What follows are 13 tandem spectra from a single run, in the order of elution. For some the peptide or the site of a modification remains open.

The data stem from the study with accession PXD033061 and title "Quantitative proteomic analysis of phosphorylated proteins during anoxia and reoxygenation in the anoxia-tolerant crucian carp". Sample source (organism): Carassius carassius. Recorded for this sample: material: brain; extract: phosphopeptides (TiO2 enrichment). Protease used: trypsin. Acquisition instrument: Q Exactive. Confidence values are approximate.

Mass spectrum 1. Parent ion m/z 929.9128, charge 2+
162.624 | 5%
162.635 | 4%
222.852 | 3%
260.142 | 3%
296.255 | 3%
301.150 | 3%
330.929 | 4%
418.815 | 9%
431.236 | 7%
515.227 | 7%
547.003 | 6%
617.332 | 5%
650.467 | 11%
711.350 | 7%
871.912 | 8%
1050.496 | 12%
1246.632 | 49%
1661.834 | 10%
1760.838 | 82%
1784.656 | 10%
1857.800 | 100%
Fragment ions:
260.142: b2
301.150: int. KGD
431.236: y4
515.227: b5-H3PO4
617.332: y6
711.350: b7-H3PO4
1050.496: y10
1246.632: y12
Best hit: MKGDT[+79.9663]PVNSTMSVGQAR, probability 90%

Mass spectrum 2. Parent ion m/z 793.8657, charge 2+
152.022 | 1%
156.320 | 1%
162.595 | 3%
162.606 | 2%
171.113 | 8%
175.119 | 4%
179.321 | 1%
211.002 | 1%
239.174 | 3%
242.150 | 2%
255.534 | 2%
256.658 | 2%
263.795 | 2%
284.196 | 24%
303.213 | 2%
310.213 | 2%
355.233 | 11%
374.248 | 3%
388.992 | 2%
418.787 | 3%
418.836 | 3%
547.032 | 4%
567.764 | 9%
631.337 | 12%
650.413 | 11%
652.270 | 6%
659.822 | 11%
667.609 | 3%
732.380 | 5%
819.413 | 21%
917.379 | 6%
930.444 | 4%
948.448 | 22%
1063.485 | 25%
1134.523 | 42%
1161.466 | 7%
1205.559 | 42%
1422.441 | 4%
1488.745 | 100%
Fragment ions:
171.113: b2
175.119: y1
284.196: b3
303.213: y2
355.233: b4
374.248: y3
567.764: y11-H3PO4++
631.337: y6-H3PO4
652.270: y12++
659.822: y13-H3PO4++
732.380: y7-H3PO4
819.413: y8-H3PO4
948.448: y9-H3PO4
1063.485: y10-H3PO4
1134.523: y11-H3PO4
1161.466: y10
1205.559: y12-H3PO4
Best hit: GILAADESTGS[+79.9663]MAKR, probability 90%; alternatively GILAADEST[+79.9663]GSMAKR, probability 5%
These differ only in where the modification sits.

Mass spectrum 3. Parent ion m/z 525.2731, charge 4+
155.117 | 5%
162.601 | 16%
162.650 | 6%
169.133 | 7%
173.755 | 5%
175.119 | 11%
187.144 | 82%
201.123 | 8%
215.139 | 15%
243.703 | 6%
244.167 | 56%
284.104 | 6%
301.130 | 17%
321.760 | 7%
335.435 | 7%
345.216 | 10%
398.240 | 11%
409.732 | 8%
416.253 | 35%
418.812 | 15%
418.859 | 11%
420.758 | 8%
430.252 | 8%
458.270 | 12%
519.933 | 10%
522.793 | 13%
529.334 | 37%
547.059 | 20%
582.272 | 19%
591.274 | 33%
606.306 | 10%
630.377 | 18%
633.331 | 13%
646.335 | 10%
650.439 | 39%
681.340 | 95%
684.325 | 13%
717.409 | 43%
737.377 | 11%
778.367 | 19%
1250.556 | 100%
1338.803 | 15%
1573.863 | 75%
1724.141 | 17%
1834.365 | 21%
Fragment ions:
244.167: y2
345.216: y3
398.240: y4-H2O
416.253: y4
529.334: y5
582.272: b10-H2O++
591.274: b10++
630.377: y6
717.409: y7
1250.556: b11-H2O
Best hit: KHS[+79.9663]PQHATTLSLSTLATPK, probability 70%; alternatively KHSPQHAT[+79.9663]TLSLSTLATPK, probability 10%; alternatively KHSPQHATT[+79.9663]LSLSTLATPK, probability 5%; alternatively none of these, probability 15%
These differ only in where the modification sits.

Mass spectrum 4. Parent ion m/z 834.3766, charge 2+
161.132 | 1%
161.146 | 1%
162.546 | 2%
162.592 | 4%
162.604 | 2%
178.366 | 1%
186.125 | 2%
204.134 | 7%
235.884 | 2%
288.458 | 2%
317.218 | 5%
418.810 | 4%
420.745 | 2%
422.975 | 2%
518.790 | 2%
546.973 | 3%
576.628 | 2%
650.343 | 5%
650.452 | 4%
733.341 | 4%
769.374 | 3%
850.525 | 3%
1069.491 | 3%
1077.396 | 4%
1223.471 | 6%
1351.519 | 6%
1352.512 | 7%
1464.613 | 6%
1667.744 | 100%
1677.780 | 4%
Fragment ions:
186.125: y2-H2O
204.134: y2
317.218: y3
733.341: y12++
1223.471: b10
1351.519: b11
1352.512: b11 M+1
1464.613: b12
1667.744: parent
Best hit: SDRNNEDNMFQIGK, probability 90%

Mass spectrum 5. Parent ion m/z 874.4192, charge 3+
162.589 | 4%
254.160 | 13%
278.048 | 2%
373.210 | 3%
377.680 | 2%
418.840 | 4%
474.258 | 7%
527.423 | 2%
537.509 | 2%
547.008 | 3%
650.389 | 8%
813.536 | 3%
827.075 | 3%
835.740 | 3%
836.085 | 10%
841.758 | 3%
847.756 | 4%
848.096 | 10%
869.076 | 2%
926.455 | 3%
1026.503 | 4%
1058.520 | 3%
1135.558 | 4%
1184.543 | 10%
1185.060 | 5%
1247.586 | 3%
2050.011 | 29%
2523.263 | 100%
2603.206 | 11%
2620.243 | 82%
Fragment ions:
254.160: b2
373.210: b3-H2O
474.258: b4-H3PO4
841.758: parent-H3PO4+++
926.455: y18++
1135.558: y22-H3PO4++
1184.543: y22++
2050.011: y20
Best hit: RPHT[+79.9663]PTPGIYMGRPTYGGGPSVSR, probability 55%; alternatively none of these, probability 45%

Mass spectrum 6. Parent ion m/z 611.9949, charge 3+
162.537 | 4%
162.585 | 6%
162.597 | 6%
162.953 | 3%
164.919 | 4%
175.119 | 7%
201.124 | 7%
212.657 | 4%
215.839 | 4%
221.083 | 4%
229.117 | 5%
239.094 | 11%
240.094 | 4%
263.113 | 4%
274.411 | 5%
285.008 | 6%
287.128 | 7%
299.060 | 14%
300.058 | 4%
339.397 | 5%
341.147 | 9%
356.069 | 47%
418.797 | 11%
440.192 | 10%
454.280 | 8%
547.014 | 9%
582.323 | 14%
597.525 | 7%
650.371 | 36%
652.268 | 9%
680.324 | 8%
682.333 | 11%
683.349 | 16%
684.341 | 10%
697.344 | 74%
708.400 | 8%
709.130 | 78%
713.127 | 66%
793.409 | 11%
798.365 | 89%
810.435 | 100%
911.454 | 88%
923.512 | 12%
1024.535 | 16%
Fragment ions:
201.124: a2
229.117: b2
341.147: int. PEN
454.280: y4
680.324: b6-NH3
682.333: b12-NH3++
683.349: y6
697.344: b6
793.409: b7-NH3
798.365: y7
810.435: b7
911.454: y8
923.512: b8
1024.535: y9
Best hit: DLKPENILLDNDGHIK, probability 90%

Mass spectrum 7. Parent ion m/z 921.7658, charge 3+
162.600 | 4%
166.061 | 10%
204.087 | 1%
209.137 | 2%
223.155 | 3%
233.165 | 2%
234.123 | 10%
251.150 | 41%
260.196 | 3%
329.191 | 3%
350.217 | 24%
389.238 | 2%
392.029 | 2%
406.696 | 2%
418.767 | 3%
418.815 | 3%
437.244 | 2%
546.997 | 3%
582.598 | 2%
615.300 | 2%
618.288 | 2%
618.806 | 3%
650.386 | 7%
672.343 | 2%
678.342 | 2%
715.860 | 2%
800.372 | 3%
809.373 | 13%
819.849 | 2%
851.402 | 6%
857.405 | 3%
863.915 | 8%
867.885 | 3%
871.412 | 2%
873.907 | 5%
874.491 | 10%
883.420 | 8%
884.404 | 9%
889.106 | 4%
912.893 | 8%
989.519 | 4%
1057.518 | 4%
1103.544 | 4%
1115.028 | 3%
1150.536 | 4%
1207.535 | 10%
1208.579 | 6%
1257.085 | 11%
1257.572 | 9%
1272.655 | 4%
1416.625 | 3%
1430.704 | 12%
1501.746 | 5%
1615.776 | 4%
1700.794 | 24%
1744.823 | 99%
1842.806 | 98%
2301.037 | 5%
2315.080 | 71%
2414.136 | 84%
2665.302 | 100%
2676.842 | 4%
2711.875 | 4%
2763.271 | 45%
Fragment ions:
223.155: a2
251.150: b2
260.196: y2
350.217: b3
389.238: y3
437.244: b4
672.343: y12-H3PO4++
715.860: y13-H3PO4++
800.372: y14++
809.373: b7
874.491: y7
889.106: parent-H3PO4+++
912.893: y16-NH3++
989.519: y8
1057.518: y19-H3PO4++
1115.028: y20-H3PO4++
1207.535: y21++
1257.085: y22++
1272.655: y11-H3PO4
1430.704: y13-H3PO4
1501.746: y14-H3PO4
1615.776: y15-H3PO4
2763.271: parent
Best hit: IHVSDQELQNASAS[+79.9663]VDDSRLEELK, probability 95%

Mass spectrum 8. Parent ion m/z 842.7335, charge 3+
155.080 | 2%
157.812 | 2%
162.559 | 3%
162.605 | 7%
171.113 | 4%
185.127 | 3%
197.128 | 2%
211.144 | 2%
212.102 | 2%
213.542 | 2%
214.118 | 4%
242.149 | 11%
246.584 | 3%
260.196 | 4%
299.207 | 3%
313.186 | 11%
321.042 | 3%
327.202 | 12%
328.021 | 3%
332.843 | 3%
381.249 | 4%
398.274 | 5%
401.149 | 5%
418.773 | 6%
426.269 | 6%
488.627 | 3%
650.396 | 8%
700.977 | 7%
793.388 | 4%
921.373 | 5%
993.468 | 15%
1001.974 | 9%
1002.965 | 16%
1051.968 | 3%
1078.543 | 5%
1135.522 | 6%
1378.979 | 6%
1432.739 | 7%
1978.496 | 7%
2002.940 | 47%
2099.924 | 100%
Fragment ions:
171.113: b2
214.118: int. AAA
242.149: b3
260.196: y2
313.186: b4
327.202: int. AAAL
398.274: a5
401.149: int. PGMD
426.269: b5
1001.974: y18-H3PO4++
1078.543: y9
1432.739: y12
2002.940: y18-H3PO4
Best hit: VAAALPGMDST[+79.9663]PEKSKEDMIDIK, probability 60%; alternatively VAAALPGMDS[+79.9663]TPEKSKEDMIDIK, probability 30%
These differ only in where the modification sits.

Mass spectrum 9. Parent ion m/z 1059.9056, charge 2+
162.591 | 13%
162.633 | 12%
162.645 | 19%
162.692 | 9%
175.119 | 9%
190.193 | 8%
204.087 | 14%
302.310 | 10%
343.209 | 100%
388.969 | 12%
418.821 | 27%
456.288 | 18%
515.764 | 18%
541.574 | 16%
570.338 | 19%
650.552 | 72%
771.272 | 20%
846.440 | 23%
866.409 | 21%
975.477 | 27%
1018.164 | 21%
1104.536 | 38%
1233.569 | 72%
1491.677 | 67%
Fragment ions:
175.119: y1
343.209: y3
456.288: y4
570.338: y5
846.440: y7
975.477: y8
1104.536: y9
1233.569: y10
1491.677: y12
Best hit: S[+79.9663]SDEEEEEEEEFNLPAR, probability 50%; alternatively SS[+79.9663]DEEEEEEEEFNLPAR, probability 45%
These differ only in where the modification sits.

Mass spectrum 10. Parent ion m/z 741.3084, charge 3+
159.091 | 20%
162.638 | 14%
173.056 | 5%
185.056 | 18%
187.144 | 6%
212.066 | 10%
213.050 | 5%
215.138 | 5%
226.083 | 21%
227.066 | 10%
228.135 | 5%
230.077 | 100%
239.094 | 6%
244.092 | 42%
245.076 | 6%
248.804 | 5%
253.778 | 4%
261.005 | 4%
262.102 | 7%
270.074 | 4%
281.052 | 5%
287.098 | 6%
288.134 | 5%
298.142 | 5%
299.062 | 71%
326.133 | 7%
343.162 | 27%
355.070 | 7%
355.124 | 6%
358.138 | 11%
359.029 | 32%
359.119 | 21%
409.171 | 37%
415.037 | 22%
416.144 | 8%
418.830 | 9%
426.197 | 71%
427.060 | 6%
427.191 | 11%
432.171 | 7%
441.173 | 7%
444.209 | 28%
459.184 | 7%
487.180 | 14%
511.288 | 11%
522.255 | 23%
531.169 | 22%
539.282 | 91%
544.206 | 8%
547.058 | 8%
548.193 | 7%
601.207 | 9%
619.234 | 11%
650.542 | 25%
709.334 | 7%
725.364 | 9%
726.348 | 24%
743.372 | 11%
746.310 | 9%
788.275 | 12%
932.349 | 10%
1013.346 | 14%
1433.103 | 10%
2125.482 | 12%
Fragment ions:
159.091: Imm-W
173.056: int. GD
187.144: int. LT-CO
212.066: b2-H2O
213.050: b2-NH3
215.138: int. LT
228.135: int. NL
230.077: b2
244.092: y2-H2O
245.076: y2-NH3
262.102: y2
287.098: int. GDN
288.134: int. WT
326.133: b3-NH3
343.162: b3
358.138: y3-H2O
359.119: y3-NH3
416.144: int. GDNE
426.197: b4-H2O
432.171: int. TSEN
444.209: b4
459.184: int. SENQ
531.169: y5-NH3
539.282: b5-H2O
548.193: y5
619.234: y6
725.364: b6-H2O
726.348: b6-NH3
743.372: b6
Best hit: DNLTLWTSENQGDEAGDNEN, probability 90%

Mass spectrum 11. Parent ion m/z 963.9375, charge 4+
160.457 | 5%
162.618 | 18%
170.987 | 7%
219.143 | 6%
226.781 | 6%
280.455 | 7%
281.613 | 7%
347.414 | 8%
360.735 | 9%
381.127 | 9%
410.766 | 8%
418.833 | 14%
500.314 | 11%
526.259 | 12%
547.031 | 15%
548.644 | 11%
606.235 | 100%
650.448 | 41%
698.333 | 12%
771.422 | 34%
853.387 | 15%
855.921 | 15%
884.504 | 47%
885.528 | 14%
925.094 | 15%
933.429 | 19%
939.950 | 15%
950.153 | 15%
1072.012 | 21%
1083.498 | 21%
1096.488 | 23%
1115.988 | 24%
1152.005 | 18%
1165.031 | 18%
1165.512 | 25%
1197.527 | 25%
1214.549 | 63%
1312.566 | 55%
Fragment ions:
381.127: b3
606.235: b5
853.387: b8-H2O
933.429: y7
1096.488: y8
1165.031: b20++
1197.527: y9
1214.549: b21++
1312.566: y10
Best hit: GRS[+79.9663]PQPPAEEEEEEIDDKLVVIDTYNC[+57.0215]DLHFK, probability 90%

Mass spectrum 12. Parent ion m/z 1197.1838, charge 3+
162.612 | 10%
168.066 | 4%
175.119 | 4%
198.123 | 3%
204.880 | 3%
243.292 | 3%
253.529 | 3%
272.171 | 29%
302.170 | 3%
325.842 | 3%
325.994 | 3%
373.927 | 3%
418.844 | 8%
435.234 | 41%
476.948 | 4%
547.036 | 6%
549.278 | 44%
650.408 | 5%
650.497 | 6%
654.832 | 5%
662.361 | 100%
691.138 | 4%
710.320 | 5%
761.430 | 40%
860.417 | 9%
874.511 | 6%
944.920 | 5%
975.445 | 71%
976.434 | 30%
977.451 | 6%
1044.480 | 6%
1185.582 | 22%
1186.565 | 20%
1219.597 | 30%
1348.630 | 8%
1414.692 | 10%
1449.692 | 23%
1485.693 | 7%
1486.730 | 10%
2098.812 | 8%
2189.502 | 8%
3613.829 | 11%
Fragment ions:
175.119: y1
272.171: y2
435.234: y3
549.278: y4
662.361: y5
761.430: y6
860.417: b8
874.511: y7
975.445: b9
1185.582: b11
1219.597: y10
1348.630: y11
1414.692: b13
1449.692: y12
Best hit: KGPDLGEYDPLTQADS[+79.9663]EDETEDDDLVLNYPR, probability 95%

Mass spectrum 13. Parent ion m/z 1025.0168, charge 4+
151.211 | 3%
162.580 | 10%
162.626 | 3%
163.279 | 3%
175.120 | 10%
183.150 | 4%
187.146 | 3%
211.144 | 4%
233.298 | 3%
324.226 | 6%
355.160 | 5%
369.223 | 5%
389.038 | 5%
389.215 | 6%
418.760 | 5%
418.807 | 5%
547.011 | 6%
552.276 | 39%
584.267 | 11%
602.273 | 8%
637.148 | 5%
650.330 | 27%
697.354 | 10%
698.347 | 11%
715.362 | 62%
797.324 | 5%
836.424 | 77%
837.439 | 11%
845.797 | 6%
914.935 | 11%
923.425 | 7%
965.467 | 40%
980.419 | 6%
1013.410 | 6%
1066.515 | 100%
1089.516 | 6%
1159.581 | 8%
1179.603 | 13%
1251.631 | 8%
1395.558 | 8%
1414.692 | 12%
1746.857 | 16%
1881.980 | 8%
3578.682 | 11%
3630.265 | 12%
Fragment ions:
175.120: y1
183.150: int. IP-CO
211.144: int. IP
324.226: int. IPI
355.160: b4-NH3
389.215: y3
552.276: y4
584.267: b6-NH3
697.354: b7-NH3
836.424: y7
965.467: y8
1066.515: y9
1179.603: y10
1251.631: y22++
1414.692: y25++
Best hit: NGSITQIPILTMPNDDITHPIPDLTGYITEGQVYVDR, probability 90%